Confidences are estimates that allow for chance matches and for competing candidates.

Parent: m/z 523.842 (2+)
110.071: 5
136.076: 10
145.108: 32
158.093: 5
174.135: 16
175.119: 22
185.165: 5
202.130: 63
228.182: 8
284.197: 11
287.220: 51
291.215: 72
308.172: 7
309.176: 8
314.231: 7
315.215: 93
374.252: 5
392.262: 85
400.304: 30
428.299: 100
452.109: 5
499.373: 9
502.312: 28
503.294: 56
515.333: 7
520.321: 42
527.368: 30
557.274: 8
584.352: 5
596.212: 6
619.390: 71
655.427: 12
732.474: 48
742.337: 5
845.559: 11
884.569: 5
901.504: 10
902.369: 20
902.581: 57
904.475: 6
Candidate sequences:
  [iTRAQ4plex]-GILVQTK[iTRAQ4plex], probability 0.99
Chemical formula: C42[13C]6H87N11[15N]2O12
Calculated monoisotopic mass: 1045.6739 Da
Protein: Histone H1.2 (H1-2, P15864)
Protein positions: 91-97
Measured neutral mass: 1045.669 Da
Residues the ladder does not order: none
Ions assigned: 428.299 b3 | 315.215 b2 | 392.262 y2 | 291.215 y1 | 619.390 y4 | 202.130 b1 | 503.294 y3-NH3 | 287.220 a2 | 732.474 y5 | 520.321 y3 | 145.108 cleaved tag | 527.368 b4 | 400.304 a3 | 502.312 y3-H2O | 174.135 a1 | 655.427 b5 | 845.559 y6 | 499.373 a4 | 515.333 precursor-NH3++ | 374.252 y2-H2O

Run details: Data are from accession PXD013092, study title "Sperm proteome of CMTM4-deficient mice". The sample was obtained from Mus musculus. The sample: material: sperm; itraq mix: Cmtm4 knockout and wild type. The protein sample was treated with trypsin for digestion. Acquired on Q Exactive.